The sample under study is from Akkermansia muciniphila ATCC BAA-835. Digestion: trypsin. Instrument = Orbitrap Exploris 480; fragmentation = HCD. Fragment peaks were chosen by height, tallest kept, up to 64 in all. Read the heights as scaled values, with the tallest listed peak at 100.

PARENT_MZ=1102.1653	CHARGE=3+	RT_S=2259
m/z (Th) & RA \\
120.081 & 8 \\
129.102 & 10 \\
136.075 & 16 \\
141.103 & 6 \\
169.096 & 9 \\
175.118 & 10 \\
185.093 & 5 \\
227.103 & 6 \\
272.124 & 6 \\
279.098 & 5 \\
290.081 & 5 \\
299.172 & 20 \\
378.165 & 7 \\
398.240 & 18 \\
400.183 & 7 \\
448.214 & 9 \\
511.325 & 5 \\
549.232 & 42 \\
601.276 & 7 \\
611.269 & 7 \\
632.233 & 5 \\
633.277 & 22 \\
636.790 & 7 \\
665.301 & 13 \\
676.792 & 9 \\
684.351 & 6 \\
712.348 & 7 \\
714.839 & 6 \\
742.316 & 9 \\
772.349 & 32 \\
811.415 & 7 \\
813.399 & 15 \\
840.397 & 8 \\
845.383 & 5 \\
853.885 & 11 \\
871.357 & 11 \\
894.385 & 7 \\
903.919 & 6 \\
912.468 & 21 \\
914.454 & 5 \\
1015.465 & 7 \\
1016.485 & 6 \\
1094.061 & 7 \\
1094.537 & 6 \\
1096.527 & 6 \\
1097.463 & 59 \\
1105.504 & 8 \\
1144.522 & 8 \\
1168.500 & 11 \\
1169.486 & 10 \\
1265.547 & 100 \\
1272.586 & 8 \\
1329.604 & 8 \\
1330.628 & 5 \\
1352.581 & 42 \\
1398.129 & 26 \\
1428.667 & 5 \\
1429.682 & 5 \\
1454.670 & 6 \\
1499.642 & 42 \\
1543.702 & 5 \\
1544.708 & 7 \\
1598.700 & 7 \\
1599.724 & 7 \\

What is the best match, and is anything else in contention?
TPEKDLEVCEGAGVDYVFSPAPEEMYSGER
Certainty: 99%

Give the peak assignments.
120.081 imm F; 136.075 imm Y; 141.103 int. PA-CO; 169.096 int. PA; 175.118 y1; 185.093 int. SP; 227.103 int. PE; 272.124 int. GVD; 279.098 int. DY; 290.081 int. CEG; 378.165 int. VDY; 448.214 y4; 549.232 y9^2+; 601.276 b11^2+; 611.269 y5; 633.277 y11^2+; 636.790 b12^2+; 665.301 b13^2+; 676.792 y12^2+; 684.351 b6; 712.348 int. PEKDLE; 714.839 b14^2+; 742.316 y6; 772.349 b15^2+; 813.399 b7; 845.383 b16-NH3^2+; 853.885 b16^2+; 871.357 y7; 912.468 b8; 1015.465 b9; 1097.463 y9; 1144.522 b10; 1168.500 y10; 1265.547 y11; 1272.586 b12; 1329.604 b13; 1352.581 y12; 1428.667 b14; 1429.682 b14 13C; 1499.642 y13; 1543.702 b15; 1544.708 y28-H2O^2+; 1598.700 y14

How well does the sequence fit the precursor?
Computed m/z 1102.1602, giving +4.6 ppm error.

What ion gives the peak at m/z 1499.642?
At m/z 1499.642: y13, corresponding to the last 13 residues (FSPAPEEMYSGER), charge 1+.

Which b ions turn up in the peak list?
b6, b7, b8, b9, b10, b11, b12, b13, b14, b15 and b16.

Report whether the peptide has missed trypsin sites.
Yes; the enzyme missed 1, after K4.